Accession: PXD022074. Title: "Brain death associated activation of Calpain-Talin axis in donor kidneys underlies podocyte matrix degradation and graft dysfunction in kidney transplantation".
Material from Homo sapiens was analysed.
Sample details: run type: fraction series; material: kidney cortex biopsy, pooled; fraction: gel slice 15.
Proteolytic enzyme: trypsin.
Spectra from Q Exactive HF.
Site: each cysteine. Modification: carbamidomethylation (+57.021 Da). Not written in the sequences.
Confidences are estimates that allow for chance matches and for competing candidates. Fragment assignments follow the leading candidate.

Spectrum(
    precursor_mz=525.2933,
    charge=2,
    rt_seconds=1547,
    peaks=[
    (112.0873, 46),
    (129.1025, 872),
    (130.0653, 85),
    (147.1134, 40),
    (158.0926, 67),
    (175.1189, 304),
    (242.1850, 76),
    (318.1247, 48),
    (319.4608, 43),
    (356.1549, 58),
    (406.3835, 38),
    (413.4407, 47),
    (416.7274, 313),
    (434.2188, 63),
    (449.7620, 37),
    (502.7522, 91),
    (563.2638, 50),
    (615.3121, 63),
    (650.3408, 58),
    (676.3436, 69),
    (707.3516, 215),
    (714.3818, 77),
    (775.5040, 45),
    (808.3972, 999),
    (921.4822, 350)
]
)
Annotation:
y8: 808.40
y9: 921.48
y1: 175.12
y7: 707.35
b2: 242.19
y1-NH3: 158.09
immonium R-NH3: 112.09
Candidate: KLTGSTVGMR
P(correct): 0.99
Other contenders: -
Mods: none
Explained intensity: 50%
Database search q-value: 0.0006
Organism: Homo sapiens
Observed mass: 1048.572 Da